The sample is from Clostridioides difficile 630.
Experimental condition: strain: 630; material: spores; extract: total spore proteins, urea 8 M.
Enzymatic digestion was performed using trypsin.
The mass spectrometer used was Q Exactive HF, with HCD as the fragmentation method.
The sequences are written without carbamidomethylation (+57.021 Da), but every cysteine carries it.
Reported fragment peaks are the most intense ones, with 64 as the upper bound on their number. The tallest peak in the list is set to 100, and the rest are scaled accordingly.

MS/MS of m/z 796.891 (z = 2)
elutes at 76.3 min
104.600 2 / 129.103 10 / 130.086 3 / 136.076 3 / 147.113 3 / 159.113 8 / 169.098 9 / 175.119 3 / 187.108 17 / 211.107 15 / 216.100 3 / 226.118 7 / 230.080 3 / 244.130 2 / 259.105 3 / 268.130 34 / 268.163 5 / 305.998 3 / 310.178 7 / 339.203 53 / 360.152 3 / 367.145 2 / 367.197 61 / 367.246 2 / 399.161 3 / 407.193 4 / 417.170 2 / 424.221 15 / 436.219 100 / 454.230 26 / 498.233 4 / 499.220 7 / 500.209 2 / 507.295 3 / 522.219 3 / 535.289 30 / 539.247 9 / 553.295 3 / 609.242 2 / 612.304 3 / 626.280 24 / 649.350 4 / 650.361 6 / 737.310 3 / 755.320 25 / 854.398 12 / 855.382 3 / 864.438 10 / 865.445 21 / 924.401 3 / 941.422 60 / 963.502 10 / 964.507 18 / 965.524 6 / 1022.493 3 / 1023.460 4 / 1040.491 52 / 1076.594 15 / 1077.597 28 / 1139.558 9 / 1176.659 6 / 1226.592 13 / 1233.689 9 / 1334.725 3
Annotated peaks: 147.113: y1 +K | 310.178: y2 +Y | 424.221: y3 +N | 539.247: y4 +D | 626.280: y5 +S | 755.320: y6 +E | 854.398: y7 +V | 941.422: y8 +S | 1040.491: y9 +V | 1139.558: y10 +V | 1226.592: y11 +S | 211.107: b2 +IN[-17.0265] | 268.130: b3 +G | 367.197: b4 +V | 454.230: b5 +S | 553.295: b6 +V | 129.103: y1-H2O | 130.086: y1-NH3 | 407.193: y3-NH3 | 522.219: y4-NH3 | 737.310: y6-H2O | 924.401: y8-NH3 | 1022.493: y9-H2O | 1023.460: y9-NH3 | 436.219: b5-H2O | 535.289: b6-H2O | 339.203: a4 | 159.113: int. VS-CO | 169.098: int. VS-H2O | 187.108: int. VS | 226.118: int. GVS-H2O | 230.080: int. DN | 244.130: int. GVS | 136.076: immonium Y
Best match: IN[-17.0265]GVSVVSVESDNYK
Match probability: 0.75